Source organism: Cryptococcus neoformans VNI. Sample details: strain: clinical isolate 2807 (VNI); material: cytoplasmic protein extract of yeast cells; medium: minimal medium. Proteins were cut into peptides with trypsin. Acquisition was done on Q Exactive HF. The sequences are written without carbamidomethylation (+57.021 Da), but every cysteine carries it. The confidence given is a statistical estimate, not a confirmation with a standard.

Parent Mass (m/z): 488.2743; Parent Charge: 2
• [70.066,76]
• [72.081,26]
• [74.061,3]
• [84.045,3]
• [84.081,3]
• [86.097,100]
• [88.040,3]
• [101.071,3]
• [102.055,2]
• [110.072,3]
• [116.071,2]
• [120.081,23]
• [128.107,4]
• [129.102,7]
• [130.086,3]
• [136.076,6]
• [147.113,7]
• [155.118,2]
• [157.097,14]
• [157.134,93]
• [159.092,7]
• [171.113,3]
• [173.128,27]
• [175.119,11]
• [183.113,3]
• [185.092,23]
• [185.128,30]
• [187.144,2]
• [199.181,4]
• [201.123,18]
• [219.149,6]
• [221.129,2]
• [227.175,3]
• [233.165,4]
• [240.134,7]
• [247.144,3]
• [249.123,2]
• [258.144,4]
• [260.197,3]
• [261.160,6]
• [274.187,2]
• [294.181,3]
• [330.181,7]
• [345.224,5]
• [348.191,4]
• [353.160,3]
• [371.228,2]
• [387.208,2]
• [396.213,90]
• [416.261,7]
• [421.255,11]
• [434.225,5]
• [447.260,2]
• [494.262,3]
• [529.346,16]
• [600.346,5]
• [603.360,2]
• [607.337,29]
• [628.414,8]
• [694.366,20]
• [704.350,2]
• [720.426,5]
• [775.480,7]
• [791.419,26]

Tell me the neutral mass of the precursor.
The calculation (m/z − 1.00728) × 2 returns 974.534 Da.

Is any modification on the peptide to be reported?
None.

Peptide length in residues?
Number of residues: 8.

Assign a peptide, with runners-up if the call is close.
AIPSWFVR (firm)

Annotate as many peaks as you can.
y1 175.119
y2 274.187
y3 421.255
y4 607.337
y5 694.366
y6 791.419
y6 2+ 396.213
b2 185.128
y6-H2O 2+ 387.208
a2 157.134
int PS-CO 157.097
int PS 185.092
int FV-CO 219.149
int FV 247.144
Imm-P 70.066
Imm-V 72.081
Imm-L/I 86.097
Imm-F 120.081
Imm-W 159.092